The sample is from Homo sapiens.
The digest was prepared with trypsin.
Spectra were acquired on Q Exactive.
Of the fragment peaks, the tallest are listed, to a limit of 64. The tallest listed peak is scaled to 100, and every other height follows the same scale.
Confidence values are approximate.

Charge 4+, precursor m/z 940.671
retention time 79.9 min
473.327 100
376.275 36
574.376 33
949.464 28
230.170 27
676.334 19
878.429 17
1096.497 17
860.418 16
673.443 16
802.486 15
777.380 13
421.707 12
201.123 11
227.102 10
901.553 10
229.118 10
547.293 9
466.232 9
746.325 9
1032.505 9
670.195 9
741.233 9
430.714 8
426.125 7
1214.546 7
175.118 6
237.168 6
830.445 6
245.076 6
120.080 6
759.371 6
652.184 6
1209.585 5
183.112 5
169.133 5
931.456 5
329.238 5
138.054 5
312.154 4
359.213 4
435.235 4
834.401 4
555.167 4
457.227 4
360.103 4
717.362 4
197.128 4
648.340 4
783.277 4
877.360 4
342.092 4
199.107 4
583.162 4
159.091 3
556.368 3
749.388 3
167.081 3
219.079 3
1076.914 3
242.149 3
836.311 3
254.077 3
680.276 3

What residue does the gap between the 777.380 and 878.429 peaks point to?
Observed 101.049, residue mass 101.048, matched to threonine (T).

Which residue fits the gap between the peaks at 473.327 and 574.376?
The gap comes to 101.049. The residue that fits is threonine (T), residue mass 101.048.

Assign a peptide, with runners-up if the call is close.
1) [+229.1629]-ETSETTAM[+15.9949]LQDEDIS[+79.9663]S[+79.9663]DGDEDAIVEVTPK[+229.1629] - 90%

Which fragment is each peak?
y2 = 473.327 | y1 = 376.275 | y3 = 574.376 | b7 = 949.464 | intact tag = 230.170 | b4 = 676.334 | b6 = 878.429 | b8 = 1096.497 | b6-H2O = 860.418 | y4 = 673.443 | y5 = 802.486 | b5 = 777.380 | int. VT = 201.123 | y6 = 901.553 | int. DI = 229.118 | b3 = 547.293 | b8-CH4SO = 1032.505 | y2++ = 237.168 | int. DE = 245.076 | b5-H2O = 759.371 | b9 = 1209.585 | int. VT-H2O = 183.112 | b7-H2O = 931.456 | b1 = 359.213 | int. DED = 360.103 | a4 = 648.340 | int. DED-H2O = 342.092 | int. TP = 199.107 | y3-H2O = 556.368 | a5 = 749.388 | int. AM[+15.9949] = 219.079 | int. LQ = 242.149

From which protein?
Solute carrier family 41 member 2 (SLC41A2, Q96JW4), residues 122 to 150.

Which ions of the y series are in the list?
y1, y2, y3, y4, y5 and y6.

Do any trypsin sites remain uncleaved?
Count: 0.